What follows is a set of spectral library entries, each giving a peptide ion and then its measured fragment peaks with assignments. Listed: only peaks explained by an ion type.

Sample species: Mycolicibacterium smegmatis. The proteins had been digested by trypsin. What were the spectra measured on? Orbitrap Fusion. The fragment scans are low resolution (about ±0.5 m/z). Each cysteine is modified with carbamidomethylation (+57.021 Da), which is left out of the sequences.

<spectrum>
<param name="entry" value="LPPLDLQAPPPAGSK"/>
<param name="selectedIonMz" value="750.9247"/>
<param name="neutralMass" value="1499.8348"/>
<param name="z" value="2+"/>
<masses>129.1 147.1 183.2 193.1 211.1 459.3 556.4 653.4 654.3 694.4 724.4 1290.8</masses>
<heights>51 27 52 17 38 19 22 100 21 52 30 39</heights>
<annotation>"y1-H2O" "y1" "a2" "b2-H2O" "b2" "y5" "y6" "y7" "y7 iso1" "y14^2+" "y8" "y13"</annotation>
</spectrum>
P(correct): 0.99

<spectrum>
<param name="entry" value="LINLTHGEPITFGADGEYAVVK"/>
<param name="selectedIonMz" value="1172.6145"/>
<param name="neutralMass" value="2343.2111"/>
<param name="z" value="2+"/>
<masses>129.0 136.1 147.2 199.2 227.2 341.2 345.2 416.3 426.3 454.3 692.4 749.5 765.4 766.4 878.5 879.5 895.6 1000.6 1059.7 1088.6 1189.8</masses>
<heights>25 31 24 65 100 51 18 23 21 27 19 25 41 14 61 25 30 18 31 20 14</heights>
<annotation>"y1-H2O" "immonium Y" "y1" "a2" "b2" "b3" "y3" "y4" "a4" "b4" "b6" "b7" "y7" "y7 iso1" "b8" "b8 iso1" "y17^2+" "b19^2+" "y20^2+" "b10" "b11"</annotation>
</spectrum>
P(correct): 0.99

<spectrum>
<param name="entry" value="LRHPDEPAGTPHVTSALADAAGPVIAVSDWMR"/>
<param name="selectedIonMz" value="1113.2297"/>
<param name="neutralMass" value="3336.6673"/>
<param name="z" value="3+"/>
<masses>175.1 270.2 407.2 492.2 537.9 694.1 704.6 748.3 755.1 798.6 825.1 833.8 890.5 926.4 977.5 983.9 1056.6 1074.6 1131.6 1173.6 1230.6 1231.7 1301.6</masses>
<heights>43 30 30 39 20 22 92 23 26 67 100 47 42 56 43 74 30 46 29 28 42 35 49</heights>
<annotation>"y1" "b2" "b3" "y3" "b10^2+" "y5" "b13^2+" "b6" "b14^2+ or b23^3+" "b15^2+" "b16-H2O^2+" "b16^2+" "b17^2+" "b18^2+" "y8" "b19^2+" "b10-H2O" "b10" "b23^2+" "y10" "y11" "y11 iso1" "y12"</annotation>
</spectrum>
P(correct): 0.99